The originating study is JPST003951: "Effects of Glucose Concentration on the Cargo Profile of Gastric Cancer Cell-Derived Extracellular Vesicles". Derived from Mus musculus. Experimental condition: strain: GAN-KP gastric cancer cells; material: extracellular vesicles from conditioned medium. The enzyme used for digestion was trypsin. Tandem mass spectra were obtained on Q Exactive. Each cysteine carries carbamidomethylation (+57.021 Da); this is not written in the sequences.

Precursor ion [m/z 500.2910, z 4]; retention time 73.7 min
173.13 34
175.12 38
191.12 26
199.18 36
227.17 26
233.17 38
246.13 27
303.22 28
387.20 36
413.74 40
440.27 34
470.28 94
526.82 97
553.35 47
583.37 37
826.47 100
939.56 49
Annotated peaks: 175.12 [y1 +R] | 303.22 [y2 +K] | 440.27 [y3 +H] | 553.35 [y4 +L] | 826.47 [y6 +CL] | 413.74 [y6++] | 939.56 [y7 +L] | 470.28 [y7++] | 526.82 [y8++ +L] | 583.37 [y9++ +L] | 199.18 [internal-LL-CO] | 227.17 [internal-LL] | 387.20 [internal-LLC]
Hits:
1. NTSLAGAAFLLLCLLHKR, probability 90%
Mods: only the fixed ones; Elemental formula: C90H152N26O23S; Precursor mass error: +5.2 ppm; Matched intensity: 84%; Bonds covered: 8 of 17; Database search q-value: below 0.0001; Measured neutral mass: 1997.135 Da; Order not fixed by the main ion series: N1-F9, C13-L14